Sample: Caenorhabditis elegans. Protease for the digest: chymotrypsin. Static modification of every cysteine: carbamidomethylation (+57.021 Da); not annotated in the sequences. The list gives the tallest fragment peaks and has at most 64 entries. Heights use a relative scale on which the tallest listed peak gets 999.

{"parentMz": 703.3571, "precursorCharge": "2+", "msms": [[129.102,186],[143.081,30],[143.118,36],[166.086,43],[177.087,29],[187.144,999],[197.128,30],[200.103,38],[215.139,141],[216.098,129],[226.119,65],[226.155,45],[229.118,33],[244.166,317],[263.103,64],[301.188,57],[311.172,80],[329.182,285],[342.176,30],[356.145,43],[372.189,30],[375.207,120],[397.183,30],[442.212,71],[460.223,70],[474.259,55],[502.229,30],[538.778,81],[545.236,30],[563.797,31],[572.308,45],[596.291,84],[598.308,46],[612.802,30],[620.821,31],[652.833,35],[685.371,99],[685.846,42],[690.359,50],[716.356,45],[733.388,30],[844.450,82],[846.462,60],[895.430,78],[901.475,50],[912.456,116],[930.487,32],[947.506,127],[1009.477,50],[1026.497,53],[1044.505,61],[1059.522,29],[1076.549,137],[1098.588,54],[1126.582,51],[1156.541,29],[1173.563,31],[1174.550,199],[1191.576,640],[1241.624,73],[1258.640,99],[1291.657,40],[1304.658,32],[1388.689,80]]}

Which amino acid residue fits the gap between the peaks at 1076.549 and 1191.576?
Taking the difference yields 115.027, in agreement with aspartate (D), residue mass 115.027.

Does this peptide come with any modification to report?
No reportable modification.

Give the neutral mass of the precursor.
It is 1404.700 Da, since (m/z − 1.00728) × 2 gives that value.

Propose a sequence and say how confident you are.
#1 TIDETRKGPQNF | confident, 99%

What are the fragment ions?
{"y1": 166.086, "a2": 187.144, "b2-H2O": 197.128, "b2": 215.139, "int PQ": 226.119, "int ID": 229.118, "y2-NH3": 263.103, "int GPQN": 397.183, "y8(2+)": 474.259, "int DETR": 502.229, "y9(2+)": 538.778, "y5-NH3": 545.236, "b10(2+)": 563.797, "y10(2+)": 596.291, "b11(2+)": 620.821, "y11(2+)": 652.833, "y6": 690.359, "b6": 716.356, "b7": 844.450, "y7": 846.462, "b8": 901.475, "y8-NH3": 930.487, "y8": 947.506, "y9-NH3": 1059.522, "y9": 1076.549, "a10": 1098.588, "b10": 1126.582, "y10-H2O": 1173.563, "y10-NH3": 1174.550, "y10": 1191.576, "y11": 1304.658}

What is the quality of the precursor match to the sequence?
Taking 703.3571 as the calculated m/z, the error equals -0.1 ppm.

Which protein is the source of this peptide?
Dynein heavy chain 1, axonemal (CELE_Y77E11A.7, U4PEX3), residues 212 to 223.